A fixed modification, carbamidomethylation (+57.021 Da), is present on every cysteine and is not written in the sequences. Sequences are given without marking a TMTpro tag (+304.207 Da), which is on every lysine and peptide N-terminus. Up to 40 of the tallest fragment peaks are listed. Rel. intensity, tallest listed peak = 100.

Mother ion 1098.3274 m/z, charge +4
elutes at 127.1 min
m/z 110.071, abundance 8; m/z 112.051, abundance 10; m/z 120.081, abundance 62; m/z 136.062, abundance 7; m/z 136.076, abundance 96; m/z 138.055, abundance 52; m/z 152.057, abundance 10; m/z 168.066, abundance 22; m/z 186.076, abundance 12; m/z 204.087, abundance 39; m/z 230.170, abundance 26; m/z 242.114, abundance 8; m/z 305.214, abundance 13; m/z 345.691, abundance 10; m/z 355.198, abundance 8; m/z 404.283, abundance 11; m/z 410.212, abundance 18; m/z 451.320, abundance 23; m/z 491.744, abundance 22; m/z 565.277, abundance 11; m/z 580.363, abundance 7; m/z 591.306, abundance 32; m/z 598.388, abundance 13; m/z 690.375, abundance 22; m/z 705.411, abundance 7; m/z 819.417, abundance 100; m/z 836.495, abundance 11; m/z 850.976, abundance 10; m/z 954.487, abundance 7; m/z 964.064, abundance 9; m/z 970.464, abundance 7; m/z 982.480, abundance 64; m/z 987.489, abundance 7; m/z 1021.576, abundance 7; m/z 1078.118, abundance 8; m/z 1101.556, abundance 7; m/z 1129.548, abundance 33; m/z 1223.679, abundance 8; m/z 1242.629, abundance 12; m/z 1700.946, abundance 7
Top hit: GNDVEYFISSSSPSGLYQLDLLSTEKDTHFK
Est. probability: 0.90
Lower-ranked matches: none found
PTMs: only the fixed ones; Precursor error: -0.8 ppm; Matched intensity: 67%; Bonds covered: 14 of 30; From protein: Protein NDNF (NDNF, Q8TB73); Protein positions: 130-160; Observed mass: 4389.280 Da; Order not fixed by the main ion series: G1-D3, S9-L16, Y17-Q18, S23-D27, T28-H29
Peak assignments: {"110.07": "imm. H", "120.08": "imm. F", "136.08": "imm. Y", "242.11": "internal PSG", "305.21": "tag ion", "355.20": "internal PSGL", "451.32": "y1", "591.31": "b3", "598.39": "y2", "690.38": "b4", "819.42": "b5", "836.50": "y4", "850.98": "y9^2", "954.49": "a6", "964.06": "y11^2", "982.48": "b6", "1021.58": "y12^2", "1078.12": "y13^2", "1101.56": "a7", "1129.55": "b7", "1223.68": "y15^2", "1242.63": "b8", "1700.95": "y9"}

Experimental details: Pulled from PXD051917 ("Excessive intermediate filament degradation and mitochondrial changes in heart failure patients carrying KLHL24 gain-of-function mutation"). Taxonomy: Homo sapiens. Peptides were produced with trypsin as the protease. Fragmentation was carried out by HCD, with Orbitrap Exploris 480 as the instrument.